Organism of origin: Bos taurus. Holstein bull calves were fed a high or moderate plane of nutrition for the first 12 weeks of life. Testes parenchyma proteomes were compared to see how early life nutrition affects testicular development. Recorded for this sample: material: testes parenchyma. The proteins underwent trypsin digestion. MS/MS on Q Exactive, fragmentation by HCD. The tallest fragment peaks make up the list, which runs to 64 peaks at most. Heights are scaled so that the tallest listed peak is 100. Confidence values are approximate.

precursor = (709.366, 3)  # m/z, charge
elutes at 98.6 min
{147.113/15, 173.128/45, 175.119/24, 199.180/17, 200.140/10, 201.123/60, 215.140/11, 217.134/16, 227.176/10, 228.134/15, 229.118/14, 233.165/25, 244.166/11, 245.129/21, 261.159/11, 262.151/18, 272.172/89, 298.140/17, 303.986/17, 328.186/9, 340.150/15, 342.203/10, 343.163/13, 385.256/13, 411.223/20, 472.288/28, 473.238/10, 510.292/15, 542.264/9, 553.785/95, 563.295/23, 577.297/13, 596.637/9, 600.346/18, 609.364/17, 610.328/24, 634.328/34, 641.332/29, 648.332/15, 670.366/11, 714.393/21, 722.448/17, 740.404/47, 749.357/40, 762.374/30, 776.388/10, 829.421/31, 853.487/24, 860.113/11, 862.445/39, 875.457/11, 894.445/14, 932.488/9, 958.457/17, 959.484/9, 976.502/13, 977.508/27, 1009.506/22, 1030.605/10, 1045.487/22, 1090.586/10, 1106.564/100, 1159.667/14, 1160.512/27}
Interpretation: MPAEIVVLLDSEDNQSLPR (very strong, 99%)
PTMs: none
Theoretical neutral mass: 2125.0725 Da
Intensity explained: 34%
Bond coverage: 14 of 18
From protein: Spindlin interactor and repressor of chromatin binding (SPINDOC, A0AAA9TQY3)
Species: Bos taurus
Stretches of unproven order: M1-I5
Peak labels: y(2) (272.172), b(7) (740.404), y(7) (829.421), b(6) (641.332), y(4) (472.288), y(10) (1160.512), y(1) (175.119), b(8) (853.487), y(9) (1045.487), y(6) (714.393), int(PAEI) (411.223), y(5) (600.346), y(8) (958.457), int(PAEIVV) (609.364), int(PAE) (298.140), int(PAEIV) (510.292), y(4)-NH3++ (228.134), y(3) (385.256), int(EIV) (342.203), b(5) (542.264)